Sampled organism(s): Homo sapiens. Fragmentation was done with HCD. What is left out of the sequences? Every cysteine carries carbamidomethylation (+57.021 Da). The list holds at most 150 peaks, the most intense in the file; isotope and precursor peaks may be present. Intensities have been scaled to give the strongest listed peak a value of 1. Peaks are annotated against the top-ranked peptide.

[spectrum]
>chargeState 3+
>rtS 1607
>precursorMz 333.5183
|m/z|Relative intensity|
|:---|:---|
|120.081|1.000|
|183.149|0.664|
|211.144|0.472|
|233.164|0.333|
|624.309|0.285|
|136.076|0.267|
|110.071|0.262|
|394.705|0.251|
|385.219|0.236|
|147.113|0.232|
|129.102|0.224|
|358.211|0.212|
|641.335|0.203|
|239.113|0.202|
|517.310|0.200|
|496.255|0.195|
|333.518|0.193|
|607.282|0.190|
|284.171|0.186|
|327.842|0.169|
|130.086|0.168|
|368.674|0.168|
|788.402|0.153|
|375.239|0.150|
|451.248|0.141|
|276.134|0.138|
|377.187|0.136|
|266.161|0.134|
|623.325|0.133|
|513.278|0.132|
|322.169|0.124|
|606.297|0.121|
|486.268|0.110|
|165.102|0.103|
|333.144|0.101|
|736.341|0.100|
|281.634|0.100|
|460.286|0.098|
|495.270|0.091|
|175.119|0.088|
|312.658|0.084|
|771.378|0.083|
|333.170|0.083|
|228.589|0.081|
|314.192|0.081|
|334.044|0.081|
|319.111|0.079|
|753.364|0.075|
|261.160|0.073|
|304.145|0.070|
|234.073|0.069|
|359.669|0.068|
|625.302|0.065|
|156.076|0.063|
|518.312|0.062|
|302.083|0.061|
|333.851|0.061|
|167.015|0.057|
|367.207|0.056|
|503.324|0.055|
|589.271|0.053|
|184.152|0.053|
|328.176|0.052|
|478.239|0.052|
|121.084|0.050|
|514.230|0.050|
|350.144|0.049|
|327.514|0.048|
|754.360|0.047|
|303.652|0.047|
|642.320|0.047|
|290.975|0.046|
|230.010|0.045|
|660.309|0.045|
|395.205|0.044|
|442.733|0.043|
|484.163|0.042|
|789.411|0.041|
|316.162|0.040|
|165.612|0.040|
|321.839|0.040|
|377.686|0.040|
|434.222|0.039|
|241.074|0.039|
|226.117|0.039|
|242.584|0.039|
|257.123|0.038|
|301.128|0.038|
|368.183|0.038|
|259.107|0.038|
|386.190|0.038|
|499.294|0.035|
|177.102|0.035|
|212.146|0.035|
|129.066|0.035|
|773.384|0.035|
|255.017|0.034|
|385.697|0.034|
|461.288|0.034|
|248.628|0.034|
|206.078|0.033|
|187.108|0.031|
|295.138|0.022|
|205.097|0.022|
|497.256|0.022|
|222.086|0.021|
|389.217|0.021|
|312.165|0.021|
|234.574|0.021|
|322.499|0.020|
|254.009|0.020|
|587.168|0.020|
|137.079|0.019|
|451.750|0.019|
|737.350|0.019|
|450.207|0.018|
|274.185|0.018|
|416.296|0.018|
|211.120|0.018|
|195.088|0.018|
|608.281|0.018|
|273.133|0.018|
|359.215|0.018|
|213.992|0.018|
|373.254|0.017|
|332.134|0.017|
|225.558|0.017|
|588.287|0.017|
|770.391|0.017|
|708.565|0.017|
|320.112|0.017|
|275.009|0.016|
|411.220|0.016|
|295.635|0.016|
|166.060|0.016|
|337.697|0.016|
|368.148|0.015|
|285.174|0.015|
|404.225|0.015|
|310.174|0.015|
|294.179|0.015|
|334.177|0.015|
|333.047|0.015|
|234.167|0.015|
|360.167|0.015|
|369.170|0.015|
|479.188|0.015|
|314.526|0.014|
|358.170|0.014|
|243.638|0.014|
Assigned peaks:
- 147.113: y(1) +K
- 284.171: y(2) +H
- 385.219: y(3) +T
- 513.278: y(4) +Q
- 641.335: y(5) +Q
- 788.402: y(6) +F
- 394.705: y(6)++
- 451.248: y(7)++ +L
- 211.144: b(2) +PL
- 358.211: b(3) +F
- 486.268: b(4) +Q
- 129.102: y(1)-H2O
- 130.086: y(1)-NH3
- 266.161: y(2)-H2O
- 367.207: y(3)-H2O
- 495.270: y(4)-H2O
- 496.255: y(4)-NH3
- 248.628: y(4)-NH3++
- 623.325: y(5)-H2O
- 624.309: y(5)-NH3
- 312.165: y(5)-H2O++
- 312.658: y(5)-NH3++
- 770.391: y(6)-H2O
- 771.378: y(6)-NH3
- 385.697: y(6)-H2O++
- 386.190: y(6)-NH3++
- 442.733: y(7)-NH3++
- 183.149: a(2)
- 327.514: precursor-H2O+++
- 327.842: precursor-NH3+++
- 333.518: precursor+++
- 211.120: int. TH-CO
- 233.164: int. LF-CO
- 239.113: int. TH
- 257.123: int. QQ
- 261.160: int. LF
- 276.134: int. FQ
- 358.170: int. QQT
- 389.217: int. LFQ
- 110.071: Imm-H
- 120.081: Imm-F
- 121.084: Imm-F 13C
- 184.152: a(2) 13C
- 212.146: b(2) 13C
- 234.167: int. LF-CO 13C
- 285.174: y(2) 13C
- 328.176: precursor-NH3+++ 13C
- 333.851: precursor+++ 13C
- 359.215: b(3) 13C
- 395.205: y(6)++ 13C
- 451.750: y(7)++ 13C
- 497.256: y(4)-NH3 13C
- 789.411: y(6) 13C
What it could be:
1. PLFQQTHK (very strong)
Modifications: none | Formula: C46H71N13O12 | Calculated mass: 997.5345 Da | Backbone bonds with an ion: 7 of 7 | Protein: Golgi SNAP receptor complex member 2 (GOSR2, O14653) | Residues: 3-10 | Residues whose order the peaks leave open: none